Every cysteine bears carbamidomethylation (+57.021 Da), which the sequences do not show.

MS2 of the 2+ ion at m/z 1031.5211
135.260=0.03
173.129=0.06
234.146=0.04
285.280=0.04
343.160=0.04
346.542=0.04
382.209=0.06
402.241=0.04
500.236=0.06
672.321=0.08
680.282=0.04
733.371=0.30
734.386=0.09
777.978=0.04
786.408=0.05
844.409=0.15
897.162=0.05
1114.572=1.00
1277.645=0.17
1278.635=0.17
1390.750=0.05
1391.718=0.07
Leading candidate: SIEENVIYPGVQPTTAESK, 0.90
Theoretical neutral mass: 2061.0266 Da | Precursor mass error: +0.5 ppm | Bond coverage: 5 of 18 | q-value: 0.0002 | Source protein: Asparagine synthetase [glutamine-hydrolyzing] (LOC113495260, A0A7E5VN03) | Organism: Trichoplusia ni
Fragment annotation:
* 173.129 = a2
* 234.146 = y2
* 343.160 = ENV internal
* 382.209 = PGVQ internal
* 500.236 = PTTAE internal
* 672.321 = b6
* 733.371 = y7
* 844.409 = y8-NH3
* 1114.572 = y11
* 1277.645 = y12

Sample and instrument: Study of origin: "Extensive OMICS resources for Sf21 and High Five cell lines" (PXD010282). The study covers Spodoptera frugiperda and Trichoplusia ni. Sample details: strain: High Five; material: cells; extract: tryptic peptides, high pH reversed-phase prefractionated; method: MaxQuant Andromeda peak list, HCD FTMS. Digestion enzyme: trypsin. Note that fragments of known charge are reported as if singly charged.